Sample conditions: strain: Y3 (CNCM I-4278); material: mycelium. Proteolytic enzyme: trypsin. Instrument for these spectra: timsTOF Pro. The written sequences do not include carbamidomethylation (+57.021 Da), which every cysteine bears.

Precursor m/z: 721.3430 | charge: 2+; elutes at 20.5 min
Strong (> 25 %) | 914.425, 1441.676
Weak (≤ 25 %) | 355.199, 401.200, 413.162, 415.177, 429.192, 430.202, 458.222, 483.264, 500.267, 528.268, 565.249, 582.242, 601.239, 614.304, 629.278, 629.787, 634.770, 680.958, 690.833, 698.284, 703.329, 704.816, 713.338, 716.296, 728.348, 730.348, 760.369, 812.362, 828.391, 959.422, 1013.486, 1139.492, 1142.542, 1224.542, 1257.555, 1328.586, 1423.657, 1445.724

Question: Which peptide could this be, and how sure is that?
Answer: LADEVWNMQHAK
Probability correct: 0.99

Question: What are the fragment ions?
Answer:
precursor	1441.68
y7	914.43
y11	1328.59
y6	728.35
y5	614.30
y8	1013.49
y10	1257.56
b5	528.27
b4	429.19
y9	1142.54
internal ADEV	415.18
y10^2	629.28
a4	401.20
b7	828.39
b8	959.42
b10	1224.54
a5	500.27
y4	483.26

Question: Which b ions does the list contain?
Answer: b4, b5, b7, b8 and b10.

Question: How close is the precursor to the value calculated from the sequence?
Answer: Calc. m/z 721.3483, error -7.3 ppm.